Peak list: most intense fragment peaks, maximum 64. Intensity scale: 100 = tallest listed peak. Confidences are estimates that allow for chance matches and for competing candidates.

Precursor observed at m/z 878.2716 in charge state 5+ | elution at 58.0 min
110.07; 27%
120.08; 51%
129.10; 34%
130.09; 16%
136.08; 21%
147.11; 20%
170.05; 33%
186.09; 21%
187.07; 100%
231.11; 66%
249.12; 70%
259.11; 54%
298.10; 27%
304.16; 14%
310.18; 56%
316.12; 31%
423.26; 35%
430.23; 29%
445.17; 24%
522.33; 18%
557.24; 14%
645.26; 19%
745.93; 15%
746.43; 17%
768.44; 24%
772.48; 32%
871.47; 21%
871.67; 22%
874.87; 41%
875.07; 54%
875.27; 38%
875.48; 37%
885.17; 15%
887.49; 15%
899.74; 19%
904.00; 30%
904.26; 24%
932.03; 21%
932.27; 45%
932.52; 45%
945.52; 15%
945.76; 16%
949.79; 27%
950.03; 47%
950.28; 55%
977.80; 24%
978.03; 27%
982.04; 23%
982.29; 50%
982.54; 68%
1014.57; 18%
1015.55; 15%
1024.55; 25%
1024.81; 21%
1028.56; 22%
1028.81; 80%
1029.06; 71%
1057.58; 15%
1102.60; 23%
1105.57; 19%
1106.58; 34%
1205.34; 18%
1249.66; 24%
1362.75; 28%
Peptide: EFGEEALNSLQKTSAEKREIEEKLHKLFSQDHLVIYK, probability 90%
Mods: none
Chemical formula: C196H312N52O62
Theoretical neutral mass: 4386.2860 Da
Mass error: +8.1 ppm
Backbone bonds with an ion: 11 of 36
Source protein: ADP-ribose pyrophosphatase, mitochondrial (NUDT9, Q9BW91)
Protein positions: 230-266
Protein's organism: Homo sapiens
Measured neutral mass: 4386.322 Da
What each peak is:
110.07  imm(H)
120.08  imm(F)
129.10  y1-H2O
130.09  y1-NH3
136.08  imm(Y)
147.11  y1
249.12  a2
259.11  b2-H2O
298.10  internal-GEE-H2O
310.18  y2
316.12  internal-GEE
423.26  y3
445.17  b4-H2O
522.33  y4
645.26  b6-H2O
745.93  y12 2+
746.43  y12 2+ isotope
772.48  y6
874.87  precursor-NH3 5+
875.07  precursor-NH3 5+ isotope
875.27  precursor-NH3 5+ 2nd isotope
875.48  precursor-NH3 5+ 3rd isotope
885.17  y21 3+
887.49  y7
1102.60  y9
1249.66  y10
1362.75  y11

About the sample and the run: Source species: Homo sapiens. The proteins had been digested by trypsin. Ions fragmented via HCD.